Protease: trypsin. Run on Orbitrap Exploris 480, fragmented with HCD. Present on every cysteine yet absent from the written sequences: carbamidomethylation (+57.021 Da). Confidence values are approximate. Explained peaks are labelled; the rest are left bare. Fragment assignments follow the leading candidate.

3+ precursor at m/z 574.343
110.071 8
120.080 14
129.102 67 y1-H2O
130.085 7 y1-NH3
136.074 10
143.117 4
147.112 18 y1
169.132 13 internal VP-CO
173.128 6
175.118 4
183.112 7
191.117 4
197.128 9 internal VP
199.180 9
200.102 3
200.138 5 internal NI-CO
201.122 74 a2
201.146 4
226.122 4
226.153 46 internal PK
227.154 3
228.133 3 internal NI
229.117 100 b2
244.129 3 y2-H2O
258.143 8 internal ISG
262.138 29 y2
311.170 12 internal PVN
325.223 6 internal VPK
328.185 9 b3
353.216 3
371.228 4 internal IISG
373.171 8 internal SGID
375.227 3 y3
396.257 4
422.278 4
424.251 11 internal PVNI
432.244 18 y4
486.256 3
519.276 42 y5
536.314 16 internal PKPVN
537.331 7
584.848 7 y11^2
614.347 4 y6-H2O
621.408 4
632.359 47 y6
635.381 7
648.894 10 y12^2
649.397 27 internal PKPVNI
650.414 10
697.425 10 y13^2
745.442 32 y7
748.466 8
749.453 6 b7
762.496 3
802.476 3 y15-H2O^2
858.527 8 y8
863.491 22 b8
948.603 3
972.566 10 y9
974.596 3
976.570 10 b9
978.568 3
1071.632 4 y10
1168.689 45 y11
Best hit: VEVPKPVNIIISGIDK (confidence 99%)
Calculated monoisotopic mass: 1720.0135 Da | Intensity explained: 84%